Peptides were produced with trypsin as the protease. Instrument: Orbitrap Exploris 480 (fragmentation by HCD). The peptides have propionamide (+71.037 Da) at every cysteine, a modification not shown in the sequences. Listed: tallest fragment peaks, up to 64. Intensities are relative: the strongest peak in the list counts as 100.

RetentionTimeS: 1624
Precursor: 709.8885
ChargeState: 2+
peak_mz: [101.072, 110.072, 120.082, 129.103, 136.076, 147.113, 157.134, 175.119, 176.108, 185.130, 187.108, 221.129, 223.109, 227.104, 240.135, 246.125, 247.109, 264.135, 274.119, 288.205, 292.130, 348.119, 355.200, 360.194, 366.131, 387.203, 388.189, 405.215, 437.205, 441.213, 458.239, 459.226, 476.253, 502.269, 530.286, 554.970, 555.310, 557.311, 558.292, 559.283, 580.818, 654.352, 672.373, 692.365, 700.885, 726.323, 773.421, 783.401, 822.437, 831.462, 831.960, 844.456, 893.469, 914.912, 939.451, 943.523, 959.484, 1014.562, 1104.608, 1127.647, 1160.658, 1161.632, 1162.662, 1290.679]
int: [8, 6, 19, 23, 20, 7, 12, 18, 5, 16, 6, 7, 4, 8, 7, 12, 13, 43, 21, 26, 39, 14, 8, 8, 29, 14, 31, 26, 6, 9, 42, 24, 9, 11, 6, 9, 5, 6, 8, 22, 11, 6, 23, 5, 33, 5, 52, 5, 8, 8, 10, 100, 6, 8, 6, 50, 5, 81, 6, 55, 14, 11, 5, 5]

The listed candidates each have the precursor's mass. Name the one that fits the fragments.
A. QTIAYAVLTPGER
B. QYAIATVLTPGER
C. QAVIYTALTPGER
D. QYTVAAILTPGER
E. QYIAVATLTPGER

Candidate E.

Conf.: 0.99
Peak labels:
101.072 → a(1)
136.076 → imm. Y
157.134 → int IA-CO
175.119 → y(1)
185.130 → int IA
264.135 → a(2)
274.119 → b(2)-H2O
292.130 → b(2)
387.203 → b(3)-H2O
388.189 → b(3)-NH3
405.215 → b(3)
441.213 → y(4)-NH3
458.239 → y(4)
459.226 → b(4)-NH3
476.253 → b(4)
557.311 → b(5)-H2O
558.292 → b(5)-NH3
559.283 → y(5)
654.352 → y(6)-H2O
672.373 → y(6)
700.885 → precursor-H2O^2
773.421 → y(7)
844.456 → y(8)
943.523 → y(9)
1014.562 → y(10)
1127.647 → y(11)